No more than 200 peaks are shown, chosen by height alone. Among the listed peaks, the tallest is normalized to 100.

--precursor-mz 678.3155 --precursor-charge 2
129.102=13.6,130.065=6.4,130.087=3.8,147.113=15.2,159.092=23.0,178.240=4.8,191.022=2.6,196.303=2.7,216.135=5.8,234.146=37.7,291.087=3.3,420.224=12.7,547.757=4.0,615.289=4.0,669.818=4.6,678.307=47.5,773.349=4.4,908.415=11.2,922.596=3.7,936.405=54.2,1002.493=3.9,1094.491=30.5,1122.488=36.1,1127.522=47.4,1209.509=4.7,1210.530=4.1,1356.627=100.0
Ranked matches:
* LDGDRESYWSK (prob. 99%)
Modifications: none | Calculated monoisotopic mass: 1354.6153 Da | Explained intensity: 61% | Cleavages seen: 5 of 10 | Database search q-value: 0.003 | Species: Trichoplusia ni | Measured neutral mass: 1354.616 Da | Stretches of unproven order: L1-D2, G3-S7
Peak identities: 129.102 y1-H2O, 130.087 y1-NH3, 147.113 y1, 159.092 imm(W), 216.135 y2-H2O, 234.146 y2, 420.224 y3, 773.349 b7, 908.415 a8, 936.405 b8, 1094.491 a9, 1122.488 b9, 1127.522 y9, 1209.509 b10

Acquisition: The study covers Spodoptera frugiperda and Trichoplusia ni. Recorded for this sample: strain: High Five; material: cells; extract: tryptic peptides, high pH reversed-phase prefractionated; method: MaxQuant Andromeda peak list, HCD FTMS. Enzyme used for proteolysis: trypsin. Peaks come from MaxQuant's processed lists, in which most multiply charged fragments are given as 1+.